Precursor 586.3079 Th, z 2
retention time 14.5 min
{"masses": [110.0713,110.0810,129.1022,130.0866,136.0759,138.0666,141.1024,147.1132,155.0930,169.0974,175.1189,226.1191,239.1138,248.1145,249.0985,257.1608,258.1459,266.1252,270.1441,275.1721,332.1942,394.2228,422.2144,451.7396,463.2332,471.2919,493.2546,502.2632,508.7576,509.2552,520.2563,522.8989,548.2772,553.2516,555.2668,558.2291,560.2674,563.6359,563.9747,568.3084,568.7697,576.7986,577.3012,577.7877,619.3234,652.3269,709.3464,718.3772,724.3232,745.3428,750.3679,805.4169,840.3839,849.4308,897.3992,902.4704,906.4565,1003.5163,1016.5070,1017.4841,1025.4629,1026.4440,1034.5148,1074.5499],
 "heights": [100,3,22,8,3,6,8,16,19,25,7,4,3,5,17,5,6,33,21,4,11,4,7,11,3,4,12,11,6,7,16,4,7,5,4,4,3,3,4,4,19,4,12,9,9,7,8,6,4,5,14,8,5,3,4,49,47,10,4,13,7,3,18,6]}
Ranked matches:
* PATPSGLSASQR (99%)
PTMs: none
Elemental formula: C48H82N16O18
Monoisotopic mass: 1170.5993 Da
Precursor mass error: +1.7 ppm
Intensity explained: 29%
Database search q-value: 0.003
Neutral mass: 1170.601 Da
Stretches of unproven order: G6-L7, S8-Q11
Interpreted peaks:
141.1024  a2+
169.0974  b2+
175.1189  y1+
258.1459  SGL internal
270.1441  b3+
451.7396  y9++
493.2546  y10-H2O++
502.2632  y10++
548.2772  y5+
577.3012  p-H2O++
577.7877  p-NH3++
718.3772  y7+
805.4169  y8+
902.4704  y9+
1003.5163  y10+
1074.5499  y11+

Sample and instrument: The material is from Mus musculus. Experimental condition: material: primary myoblasts; genotype: floxed control (Tnf flox); time: 2 days differentiation; extract: cytoplasmic protein fraction. Enzymatic digestion was performed using trypsin. Instrument: Orbitrap Exploris 480; fragmentation: HCD.